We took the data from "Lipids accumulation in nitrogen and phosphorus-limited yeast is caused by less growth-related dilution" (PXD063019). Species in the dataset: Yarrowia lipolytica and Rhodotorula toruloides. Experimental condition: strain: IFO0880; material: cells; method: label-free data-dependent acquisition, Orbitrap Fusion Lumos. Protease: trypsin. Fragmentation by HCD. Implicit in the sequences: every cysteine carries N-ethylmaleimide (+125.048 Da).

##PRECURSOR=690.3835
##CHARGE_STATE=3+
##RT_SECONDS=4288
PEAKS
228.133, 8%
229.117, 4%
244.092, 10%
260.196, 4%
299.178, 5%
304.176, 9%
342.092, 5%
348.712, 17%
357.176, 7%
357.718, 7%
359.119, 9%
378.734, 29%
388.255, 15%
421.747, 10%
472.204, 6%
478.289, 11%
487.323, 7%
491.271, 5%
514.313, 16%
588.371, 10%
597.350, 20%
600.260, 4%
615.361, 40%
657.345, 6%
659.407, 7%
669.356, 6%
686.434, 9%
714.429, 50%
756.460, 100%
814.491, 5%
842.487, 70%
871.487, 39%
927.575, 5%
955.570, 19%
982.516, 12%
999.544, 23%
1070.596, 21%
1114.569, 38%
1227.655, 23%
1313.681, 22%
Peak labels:
* 260.196 = y2 +LK
* 388.255 = y4 +GA
* 487.323 = y5 +V
* 588.371 = y6 +T
* 659.407 = y7 +A
* 756.460 = y8 +P
* 378.734 = y8++
* 871.487 = y9 +D
* 999.544 = y10 +Q
* 1114.569 = y11 +D
* 1227.655 = y12 +L
* 304.176 = b2 +RF
* 514.313 = b4 +PL
* 615.361 = b5 +T
* 714.429 = b6 +V
* 357.718 = b6++
* 842.487 = b7 +Q
* 421.747 = b7++
* 955.570 = b8 +L
* 478.289 = b8++
* 1070.596 = b9 +D
* 1313.681 = b11 +QD
* 657.345 = b11++
* 982.516 = y10-NH3
* 491.271 = y10-H2O++
* 669.356 = y13-H2O++
* 597.350 = b5-H2O
* 299.178 = b5-H2O++
* 348.712 = b6-H2O++
* 686.434 = a6
* 814.491 = a7
* 927.575 = a8
* 228.133 = int(VQ)
* 229.117 = int(LD)
* 244.092 = int(DQ)
* 357.176 = int(QLD)
* 359.119 = int(DQD)
* 472.204 = int(LDQD)
Best candidate: RFPLTVQLDQDPATVGALK (0.99)
Precursor mass error: -1.5 ppm
Share of listed intensity explained: 99%
Bond coverage: 14 of 18
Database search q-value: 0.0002
Neutral mass: 2068.129 Da